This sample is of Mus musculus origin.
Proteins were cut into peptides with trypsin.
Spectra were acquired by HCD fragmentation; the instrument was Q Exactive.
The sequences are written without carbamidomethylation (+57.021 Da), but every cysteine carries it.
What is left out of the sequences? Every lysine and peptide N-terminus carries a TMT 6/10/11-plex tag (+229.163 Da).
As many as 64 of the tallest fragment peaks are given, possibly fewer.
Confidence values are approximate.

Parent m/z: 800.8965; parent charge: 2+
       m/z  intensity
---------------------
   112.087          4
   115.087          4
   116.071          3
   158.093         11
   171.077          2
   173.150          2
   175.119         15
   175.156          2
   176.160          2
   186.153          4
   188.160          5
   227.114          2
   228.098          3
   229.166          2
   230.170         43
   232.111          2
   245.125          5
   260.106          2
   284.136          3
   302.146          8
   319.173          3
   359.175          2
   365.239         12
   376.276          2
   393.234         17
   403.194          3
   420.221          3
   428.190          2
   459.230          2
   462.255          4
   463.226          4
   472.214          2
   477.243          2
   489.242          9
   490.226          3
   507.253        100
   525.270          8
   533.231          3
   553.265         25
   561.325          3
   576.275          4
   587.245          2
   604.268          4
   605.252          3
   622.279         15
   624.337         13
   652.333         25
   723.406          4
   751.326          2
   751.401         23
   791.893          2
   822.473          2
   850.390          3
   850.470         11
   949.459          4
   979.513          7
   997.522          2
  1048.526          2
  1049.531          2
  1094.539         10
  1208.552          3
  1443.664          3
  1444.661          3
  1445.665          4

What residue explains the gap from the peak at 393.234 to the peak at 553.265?
gap=160.031; residue=cysteine (C) with carbamidomethylation; residue mass=160.031

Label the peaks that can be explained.
mz,ion
175.119,y1
319.173,y3
420.221,y4
507.253,y5
622.279,y6
751.326,y7
850.390,y8
949.459,y9
1048.526,y10
1208.552,y11
393.234,b1
553.265,b2
652.333,b3
751.401,b4
850.470,b5
979.513,b6
1094.539,b7
158.093,y1-NH3
245.125,y2-NH3
302.146,y3-NH3
403.194,y4-NH3
489.242,y5-H2O
490.226,y5-NH3
604.268,y6-H2O
605.252,y6-NH3
365.239,a1
525.270,a2
624.337,a3
723.406,a4
822.473,a5
791.893,p-H2O^2
232.111,int(CV-CO)
260.106,int(CV)
359.175,int(CVV)
112.087,R-NH3 immonium
230.170,whole tag
1049.531,y10+i

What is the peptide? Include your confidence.
YCVVVEN(+0.98)STGSR - 99%

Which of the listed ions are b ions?
b1, b2, b3, b4, b5, b6 and b7.

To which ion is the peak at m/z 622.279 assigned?
The peak at m/z 622.279 belongs to y6, i.e. the last 6 residues (NSTGSR), charge 1+.

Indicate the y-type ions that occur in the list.
y1, y3, y4, y5, y6, y7, y8, y9, y10 and y11.

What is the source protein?
Titin (Ttn, A2ASS6), residues 18678 to 18689.